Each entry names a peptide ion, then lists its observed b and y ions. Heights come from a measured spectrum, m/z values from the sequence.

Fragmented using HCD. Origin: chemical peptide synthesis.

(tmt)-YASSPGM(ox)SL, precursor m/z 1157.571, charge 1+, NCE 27
(393.234,19) <b1>
(464.271,28) <b2>
(520.244,28) <y5>
(551.303,29) <b3>
(607.276,7) <y6>
(638.335,100) <b4>
(694.308,2) <y7>
(765.345,5) <y8>
(792.409,8) <b6>
(939.444,13) <b7>
(1026.476,10) <b8>

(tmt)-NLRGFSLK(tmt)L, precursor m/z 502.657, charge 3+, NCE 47
(132.102,6) <y1>
(307.203,19) <b3²⁺>
(335.714,5) <b4²⁺>
(344.213,100) <b1>
(409.248,3) <b5²⁺>
(452.764,12) <b6²⁺>
(457.297,44) <b2>
(489.360,56) <y2>
(509.306,6) <b7²⁺>
(525.337,2) <y7²⁺>
(581.879,1) <y8²⁺>
(602.444,13) <y3>
(613.398,4) <b3>
(670.420,1) <b4>
(689.476,16) <y4>
(817.488,2) <b5>
(836.544,3) <y5>
(893.566,8) <y6>
(904.520,5) <b6>
(1017.604,8) <b7>

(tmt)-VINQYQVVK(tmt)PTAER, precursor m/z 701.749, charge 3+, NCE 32
(175.119,60) <y1>
(304.162,6) <y2>
(329.239,49) <b1>
(375.199,3) <y3>
(442.323,34) <b2>
(465.782,11) <y6²⁺>
(476.246,3) <y4>
(515.316,20) <y7²⁺>
(556.366,26) <b3>
(564.851,17) <y8²⁺>
(573.299,74) <y5>
(628.880,14) <y9²⁺>
(684.424,60) <b4>
(710.411,26) <y10²⁺>
(765.974,100) <b9²⁺>
(774.441,14) <y11²⁺>
(831.462,40) <y12²⁺>
(847.488,26) <b5>
(865.024,6) <b11²⁺>
(888.004,60) <y13²⁺>
(900.543,6) <b12²⁺>
(930.557,26) <y6>
(965.064,66) <b13²⁺>
(975.546,80) <b6>
(1029.625,31) <y7>
(1074.615,17) <b7>
(1128.694,20) <y8>
(1173.683,11) <b8>
(1256.752,17) <y9>
(1419.816,9) <y10>

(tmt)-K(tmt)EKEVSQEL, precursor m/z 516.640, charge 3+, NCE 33
(132.102,21) <y1>
(261.145,6) <y2>
(389.203,2) <y3>
(422.786,18) <b3²⁺>
(476.235,2) <y4>
(487.308,82) <b4²⁺>
(536.842,100) <b5²⁺>
(580.358,55) <b6²⁺>
(644.387,76) <b7²⁺>
(708.909,53) <b8²⁺>

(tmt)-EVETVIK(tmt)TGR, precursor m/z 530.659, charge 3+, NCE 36
(175.119,59) <y1>
(232.140,10) <y2>
(333.188,18) <y3>
(345.727,10) <y4²⁺>
(359.213,62) <b1>
(402.269,14) <y5²⁺>
(451.803,9) <y6²⁺>
(458.281,40) <b2>
(502.327,58) <y7²⁺>
(566.848,25) <y8²⁺>
(587.324,81) <b3>
(616.382,90) <y9²⁺>
(629.395,79) <b7²⁺>
(679.918,18) <b8²⁺>
(688.371,96) <b4>
(690.446,18) <y4>
(708.429,100) <b9²⁺>
(787.440,61) <b5>
(803.530,25) <y5>
(900.524,20) <b6>
(902.598,12) <y6>
(1003.646,17) <y7>
(1132.689,16) <y8>
(1231.757,8) <y9>

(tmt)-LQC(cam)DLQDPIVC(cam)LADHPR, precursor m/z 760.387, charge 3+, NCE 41
(175.119,24) <y1>
(272.172,28) <y2>
(343.254,27) <b1>
(409.231,68) <y3>
(434.708,1) <y7²⁺>
(471.313,36) <b2>
(524.258,5) <y4>
(595.295,12) <y5>
(631.344,10) <b3>
(708.379,10) <y6>
(746.370,100) <b4>
(859.455,18) <b5>
(868.409,18) <y7>
(967.478,18) <y8>
(987.513,8) <b6>
(1080.562,3) <y9>
(1102.540,26) <b7>
(1177.615,8) <y10>

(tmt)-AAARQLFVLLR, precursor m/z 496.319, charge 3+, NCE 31
(175.119,71) <y1>
(288.203,6) <y2>
(300.195,55) <b4²⁺>
(301.207,3) <b1>
(364.224,9) <b5²⁺>
(372.244,9) <b2>
(401.287,19) <y3>
(420.766,6) <b6²⁺>
(443.282,12) <b3>
(494.301,21) <b7²⁺>
(500.355,25) <y4>
(543.835,54) <b8²⁺>
(558.356,5) <y9²⁺>
(593.875,8) <y10²⁺>
(599.383,5) <b4>
(600.377,100) <b9²⁺>
(647.424,42) <y5>
(656.919,67) <b10²⁺>
(760.508,20) <y6>
(888.567,25) <y7>
(1086.662,3) <b8>
(1199.746,6) <b9>